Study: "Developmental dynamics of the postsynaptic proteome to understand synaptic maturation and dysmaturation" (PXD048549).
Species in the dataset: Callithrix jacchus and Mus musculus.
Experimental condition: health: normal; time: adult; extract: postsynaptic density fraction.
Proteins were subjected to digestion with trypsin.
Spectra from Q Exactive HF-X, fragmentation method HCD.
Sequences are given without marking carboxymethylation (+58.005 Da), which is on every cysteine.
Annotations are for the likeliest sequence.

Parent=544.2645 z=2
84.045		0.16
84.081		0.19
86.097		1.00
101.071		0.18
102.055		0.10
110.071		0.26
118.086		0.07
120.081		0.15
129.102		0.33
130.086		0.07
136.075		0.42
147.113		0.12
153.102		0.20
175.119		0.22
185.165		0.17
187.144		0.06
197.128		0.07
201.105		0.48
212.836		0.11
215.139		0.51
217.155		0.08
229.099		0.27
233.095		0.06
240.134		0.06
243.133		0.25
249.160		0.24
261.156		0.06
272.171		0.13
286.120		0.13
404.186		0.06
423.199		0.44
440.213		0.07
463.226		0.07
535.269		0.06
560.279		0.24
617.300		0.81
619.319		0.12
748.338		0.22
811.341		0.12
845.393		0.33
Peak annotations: y1 +R 175.119, y5 463.226, y6 +P 560.279, y7 +G 617.300, y8 +M 748.338, y9 +P 845.393, y9++ 423.199, b2 +LE 243.133, a2 215.139, internal PM-CO 201.105, internal PM 229.099, internal PMG 286.120, immonium E-H2O 84.045, immonium L/I 86.097, immonium E 102.055
Match: LEPMGPGSSGR (99%)
Modified residues: none
Monoisotopic mass: 1086.5128 Da
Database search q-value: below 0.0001
Protein: Bassoon presynaptic cytomatrix protein (BSN, F6T4B8)
Position in protein: 3260-3270
Protein's organism: Callithrix jacchus
Neutral mass: 1086.514 Da